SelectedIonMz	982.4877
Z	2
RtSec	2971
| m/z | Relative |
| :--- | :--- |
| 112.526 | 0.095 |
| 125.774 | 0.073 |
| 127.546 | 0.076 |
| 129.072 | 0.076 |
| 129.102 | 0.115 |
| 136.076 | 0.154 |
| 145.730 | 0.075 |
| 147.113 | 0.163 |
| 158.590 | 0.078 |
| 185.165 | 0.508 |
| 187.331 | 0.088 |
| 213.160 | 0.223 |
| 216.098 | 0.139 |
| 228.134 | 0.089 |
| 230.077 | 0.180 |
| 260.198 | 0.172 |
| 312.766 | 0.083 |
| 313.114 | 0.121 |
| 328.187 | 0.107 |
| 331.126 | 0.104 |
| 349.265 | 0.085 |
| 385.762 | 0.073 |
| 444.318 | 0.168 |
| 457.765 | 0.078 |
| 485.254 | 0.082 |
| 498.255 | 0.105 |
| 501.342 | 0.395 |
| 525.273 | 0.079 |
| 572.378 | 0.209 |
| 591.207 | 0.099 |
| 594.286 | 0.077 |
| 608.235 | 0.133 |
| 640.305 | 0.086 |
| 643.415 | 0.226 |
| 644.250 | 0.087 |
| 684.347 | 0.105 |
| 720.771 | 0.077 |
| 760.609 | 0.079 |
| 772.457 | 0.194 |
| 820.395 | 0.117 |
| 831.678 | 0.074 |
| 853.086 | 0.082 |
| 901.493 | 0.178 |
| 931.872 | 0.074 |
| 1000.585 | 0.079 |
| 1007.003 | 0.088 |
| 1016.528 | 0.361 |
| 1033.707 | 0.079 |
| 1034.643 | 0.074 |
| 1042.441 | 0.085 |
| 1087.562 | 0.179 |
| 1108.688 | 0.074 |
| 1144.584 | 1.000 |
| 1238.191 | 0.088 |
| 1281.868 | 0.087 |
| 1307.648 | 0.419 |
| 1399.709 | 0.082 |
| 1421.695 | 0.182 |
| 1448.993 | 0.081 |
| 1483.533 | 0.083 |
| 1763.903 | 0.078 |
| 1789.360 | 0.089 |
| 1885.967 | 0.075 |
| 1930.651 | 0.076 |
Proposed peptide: IVDNTNYGADEEAAGALLK (99%)
Mods: none
Matched intensity: 62%
Bonds covered: 15 of 18
From protein: Spectrin alpha chain, erythrocytic 1 (SPTA1, P02549)
Position in protein: 921-939
Organism: Homo sapiens
Observed mass: 1962.961 Da
Order taken from the database: I1-V2, N4-T5, A16-L17
Explained peaks: 147.113 y1, 260.198 y2, 444.318 y4, 501.342 y5, 572.378 y6, 643.415 y7, 772.457 y8, 901.493 y9, 1016.528 y10, 1087.562 y11, 1144.584 y12, 1307.648 y13, 1421.695 y14, 213.160 b2, 328.187 b3, 129.102 y1-H2O, 525.273 b5-H2O, 185.165 a2, 216.098 internal NT, 230.077 internal DN, 313.114 internal DNT-H2O, 331.126 internal DNT, 136.076 Imm-Y

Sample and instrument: The sample derives from Homo sapiens. Sample details: clinical group: histologically normal; time: adult; material: kidney; extract: basic reversed-phase peptide fractionation; method: basic reversed-phase fractionation, LTQ Orbitrap Velos; fraction: 03. For these spectra the fragmentation method was HCD.